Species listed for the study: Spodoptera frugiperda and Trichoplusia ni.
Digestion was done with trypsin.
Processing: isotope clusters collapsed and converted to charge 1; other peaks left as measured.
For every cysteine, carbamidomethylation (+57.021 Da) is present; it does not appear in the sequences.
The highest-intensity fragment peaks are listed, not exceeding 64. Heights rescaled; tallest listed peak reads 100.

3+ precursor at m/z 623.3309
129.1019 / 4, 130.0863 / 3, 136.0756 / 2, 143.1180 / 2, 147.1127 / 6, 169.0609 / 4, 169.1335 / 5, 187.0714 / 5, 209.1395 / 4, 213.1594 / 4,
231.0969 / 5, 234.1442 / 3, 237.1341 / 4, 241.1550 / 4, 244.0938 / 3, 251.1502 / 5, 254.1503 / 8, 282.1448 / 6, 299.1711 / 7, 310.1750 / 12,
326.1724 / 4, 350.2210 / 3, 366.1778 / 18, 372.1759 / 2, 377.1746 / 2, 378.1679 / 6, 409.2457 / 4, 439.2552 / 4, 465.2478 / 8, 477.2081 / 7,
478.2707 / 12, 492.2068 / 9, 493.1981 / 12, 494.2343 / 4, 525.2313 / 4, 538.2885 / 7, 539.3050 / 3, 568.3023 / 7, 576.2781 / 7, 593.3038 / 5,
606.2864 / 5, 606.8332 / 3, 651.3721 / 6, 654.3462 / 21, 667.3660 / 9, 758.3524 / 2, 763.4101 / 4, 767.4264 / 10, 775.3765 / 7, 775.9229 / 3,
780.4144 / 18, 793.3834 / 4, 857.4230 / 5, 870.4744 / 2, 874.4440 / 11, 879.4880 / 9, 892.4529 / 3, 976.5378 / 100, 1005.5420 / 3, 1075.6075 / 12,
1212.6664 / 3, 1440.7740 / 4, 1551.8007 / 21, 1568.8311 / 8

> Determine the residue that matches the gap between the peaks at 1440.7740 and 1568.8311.
The spacing comes out at 128.0571. That corresponds to glutamine (Q), residue mass 128.0586.

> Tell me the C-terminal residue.
Lysine, K.

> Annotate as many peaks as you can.
y1 +K (147.1127); y2 +Y (310.1750); y3 +V (409.2457); y4 +E (538.2885); y5 +I (651.3721); y6 +E (780.4144); y7 +V (879.4880); y8 +P (976.5378); y9 +V (1075.6075); y10 +H (1212.6664); y10(2+) (606.8332); y12 +DI (1440.7740); y13 +Q (1568.8311); b2 +EG (187.0714); b7 (793.3834); b8 +V (892.4529); y1-H2O (129.1019); y1-NH3 (130.0863); y13-NH3 (1551.8007); y13-H2O(2+) (775.9229); b2-H2O (169.0609); b3-H2O (282.1448); b5-H2O (525.2313); b7-H2O (775.3765); b8-H2O (874.4440); HV-CO internal (209.1395); HV internal (237.1341); QD internal (244.0938); IH internal (251.1502); GLQ internal (299.1711); PVE internal (326.1724); IHV internal (350.2210); DIH internal (366.1778); EIE internal (372.1759); PVEI internal (439.2552); DIHV internal (465.2478); QDIH internal (494.2343); PVEIE internal (568.3023); PVEIEV internal (667.3660); immonium Y (136.0756)

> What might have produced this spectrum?
- EGLQDIHVPVEIEVYK (prob. 99%)

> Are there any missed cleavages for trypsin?
The peptide contains none.

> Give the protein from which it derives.
RNA 3'-terminal phosphate cyclase (LOC113505419, A0A7E5WSU3, Trichoplusia ni), residues 216 to 231.